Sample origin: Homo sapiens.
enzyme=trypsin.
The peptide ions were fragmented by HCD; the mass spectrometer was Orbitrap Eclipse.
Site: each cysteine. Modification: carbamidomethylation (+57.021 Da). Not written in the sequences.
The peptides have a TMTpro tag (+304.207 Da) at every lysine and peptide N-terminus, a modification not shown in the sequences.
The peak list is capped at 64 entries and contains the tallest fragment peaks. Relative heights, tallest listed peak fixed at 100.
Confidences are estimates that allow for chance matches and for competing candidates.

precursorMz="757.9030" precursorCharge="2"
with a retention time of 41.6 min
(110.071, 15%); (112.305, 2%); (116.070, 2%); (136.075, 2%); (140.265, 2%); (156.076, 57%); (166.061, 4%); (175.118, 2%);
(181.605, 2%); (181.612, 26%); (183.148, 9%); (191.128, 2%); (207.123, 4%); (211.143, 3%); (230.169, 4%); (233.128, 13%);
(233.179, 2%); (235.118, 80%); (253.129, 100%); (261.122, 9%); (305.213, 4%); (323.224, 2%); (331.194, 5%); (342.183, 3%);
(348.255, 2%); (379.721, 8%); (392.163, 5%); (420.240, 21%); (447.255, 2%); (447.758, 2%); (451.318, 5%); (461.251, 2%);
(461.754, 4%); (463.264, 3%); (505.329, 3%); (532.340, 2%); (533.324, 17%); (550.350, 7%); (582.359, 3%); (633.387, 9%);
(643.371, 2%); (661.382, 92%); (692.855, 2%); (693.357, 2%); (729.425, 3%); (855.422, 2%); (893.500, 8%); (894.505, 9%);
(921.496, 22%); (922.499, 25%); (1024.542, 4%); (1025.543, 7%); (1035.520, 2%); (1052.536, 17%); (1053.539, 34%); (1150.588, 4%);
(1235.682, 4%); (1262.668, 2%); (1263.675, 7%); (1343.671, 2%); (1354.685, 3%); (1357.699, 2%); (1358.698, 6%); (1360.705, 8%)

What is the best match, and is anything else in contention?
1. DLQPYMPIPH (99%)

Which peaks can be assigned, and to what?
y2 253.129, b3 661.382, y2-H2O 235.118, y1 156.076, b5 M+1 922.499, b5 921.496, b1 420.240, b2 533.324, b6 1052.536, immonium H 110.071, int PY-CO 233.128, a5 M+1 894.505, int PI-CO 183.148, a3 633.387, int PY 261.122, a5 893.500, int PYM 392.163, a6 1024.542, tag ion 305.213, y4 463.264, int PI 211.143, a2 505.329, int MPI 342.183, immonium Y 136.075, b8 1262.668, b3-H2O 643.371

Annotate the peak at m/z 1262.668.
The signal at m/z 1262.668 corresponds to b8, namely the first 8 residues (DLQPYMPI), charge 1+.

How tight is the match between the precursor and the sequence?
Referenced to the computed m/z of 757.9035, the error is -0.6 ppm.